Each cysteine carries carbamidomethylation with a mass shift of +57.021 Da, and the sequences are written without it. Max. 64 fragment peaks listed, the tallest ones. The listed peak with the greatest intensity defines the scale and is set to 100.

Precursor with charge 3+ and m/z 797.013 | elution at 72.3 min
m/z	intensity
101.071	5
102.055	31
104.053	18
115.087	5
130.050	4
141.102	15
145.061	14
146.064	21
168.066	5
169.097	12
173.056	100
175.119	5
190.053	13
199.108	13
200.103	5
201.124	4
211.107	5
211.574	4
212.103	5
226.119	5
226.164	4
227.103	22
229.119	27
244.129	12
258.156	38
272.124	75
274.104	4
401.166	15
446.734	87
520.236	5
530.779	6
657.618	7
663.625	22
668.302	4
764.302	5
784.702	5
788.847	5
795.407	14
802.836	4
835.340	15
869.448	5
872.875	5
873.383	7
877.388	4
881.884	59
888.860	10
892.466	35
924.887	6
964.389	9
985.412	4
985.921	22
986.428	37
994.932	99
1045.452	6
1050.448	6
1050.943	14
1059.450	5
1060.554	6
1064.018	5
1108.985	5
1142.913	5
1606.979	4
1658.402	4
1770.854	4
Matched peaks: y1 +R at 175.119 | y4 +EDT at 520.236 | y6 +DE at 764.302 | y7 +A at 835.340 | y8 +E at 964.389 | y15 2+ at 881.884 | y17 2+ +PE at 994.932 | y17 3+ at 663.625 | y18 2+ +E at 1059.450 | y19 2+ +V at 1108.985 | b1 +(carb)-E at 173.056 | b2 +V at 272.124 | b3 +E at 401.166 | y2-H2O at 258.156 | y15-H2O 2+ at 872.875 | y17-H2O 2+ at 985.921 | y17-NH3 2+ at 986.428 | y18-H2O 2+ at 1050.448 | y18-NH3 2+ at 1050.943 | a1 at 145.061 | a2 at 244.129 | int. PT at 199.108 | int. VE-CO at 201.124 | int. VE-H2O at 211.107 | int. EP at 227.103 | int. VE at 229.119 | E immonium at 102.055 | y15-H2O 2+ isotope at 873.383
Rank 1: (carb)-EVEPEPTEDKDLEADEEDTR 0.90
Mods: carbamylation on the N-terminus; Molecular formula: C96H149N25O46; Observed mass: 2388.017 Da; Order not fixed by the main ion series: P4-E5, P6-L12, D15-E16, E17-T19

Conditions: The origin of the sample is Homo sapiens. Sample details: material: cells; strain: 143B.TK- and its rho0 derivative (mixed); method: SILAC labelling, Q Exactive; silac mix: rho0 cells versus parental 143B.TK- cells. Enzyme: trypsin. Ions fragmented via HCD.